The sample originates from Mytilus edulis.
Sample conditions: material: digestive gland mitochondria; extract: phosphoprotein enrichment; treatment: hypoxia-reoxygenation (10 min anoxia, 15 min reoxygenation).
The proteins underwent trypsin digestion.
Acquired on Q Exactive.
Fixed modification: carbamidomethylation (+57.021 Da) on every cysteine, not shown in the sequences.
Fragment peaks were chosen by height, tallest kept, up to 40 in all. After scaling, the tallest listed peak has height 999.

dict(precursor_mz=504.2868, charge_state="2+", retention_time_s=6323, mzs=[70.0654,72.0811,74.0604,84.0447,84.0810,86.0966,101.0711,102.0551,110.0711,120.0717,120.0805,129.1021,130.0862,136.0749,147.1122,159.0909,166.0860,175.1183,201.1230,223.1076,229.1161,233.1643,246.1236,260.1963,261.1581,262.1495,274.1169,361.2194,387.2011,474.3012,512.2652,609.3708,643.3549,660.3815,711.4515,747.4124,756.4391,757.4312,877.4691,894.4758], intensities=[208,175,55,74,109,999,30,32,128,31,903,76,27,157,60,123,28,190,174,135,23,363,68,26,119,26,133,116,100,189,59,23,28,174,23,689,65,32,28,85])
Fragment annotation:
- y1, 175.1183
- y2, 262.1495
- y3, 361.2194
- y4, 474.3012
- y5, 660.3815
- y6, 747.4124
- y7, 894.4758
- b2, 261.1581
- y5-17, 643.3549
- a2, 233.1643
- SW-28 internal, 246.1236
- SW internal, 274.1169
- SWL internal, 387.2011
- imm V, 72.0811
- imm L/I, 86.0966
- imm F, 120.0805
- imm W, 159.0909
Best match: LFSWLVSR
Confidence in the match: 0.99
Modifications: none
Chemical formula: C49H74N12O11
Precursor mass error: -0.9 ppm
Bond coverage: 7 of 7
Source protein: MYO1 (MEDL_47296, A0A8S3TTT4)
Protein's organism: Mytilus edulis
Order not shown by the fragments: none